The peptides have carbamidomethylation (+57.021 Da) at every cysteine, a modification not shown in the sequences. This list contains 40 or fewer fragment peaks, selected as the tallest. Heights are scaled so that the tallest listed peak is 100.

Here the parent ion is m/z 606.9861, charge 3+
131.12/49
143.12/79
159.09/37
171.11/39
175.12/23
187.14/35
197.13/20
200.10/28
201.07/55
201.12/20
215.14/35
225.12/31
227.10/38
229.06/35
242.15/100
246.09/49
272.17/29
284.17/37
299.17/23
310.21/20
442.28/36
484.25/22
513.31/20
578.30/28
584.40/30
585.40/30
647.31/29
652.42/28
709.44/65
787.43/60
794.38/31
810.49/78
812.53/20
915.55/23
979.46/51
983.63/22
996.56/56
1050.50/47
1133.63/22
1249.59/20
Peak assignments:
immonium W 159.09
y1 175.12
b2-NH3 229.06
b2 246.09
y2 272.17
y4 442.28
internal PELTH 578.30
y6 652.42
y7 709.44
y14++ 787.43
y8 810.49
y9 996.56
y10 1133.63
Suggested sequence: MNPELTHWTGPLGLPR
Match probability: 90%
Mods: none | Theoretical neutral mass: 1817.9247 Da | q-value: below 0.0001 | Protein's organism: Paracoccus denitrificans | Observed mass: 1817.936 Da
Probable second peptide in the scan: IQLTLAQAGQFYAEHK (3+), giving b2 242.15, y2 284.17, y4 484.25, y5 647.31, y6 794.38, y8 979.46, y9 1050.50, y11 1249.59

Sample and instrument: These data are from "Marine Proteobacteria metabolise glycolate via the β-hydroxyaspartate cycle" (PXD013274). In terms of species, the sample is from Paracoccus denitrificans PD1222. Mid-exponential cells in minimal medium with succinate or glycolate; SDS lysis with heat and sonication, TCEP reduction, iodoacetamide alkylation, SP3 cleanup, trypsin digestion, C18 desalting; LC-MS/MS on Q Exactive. The peptides come from proteins digested with trypsin. Analysis was carried out on Q Exactive.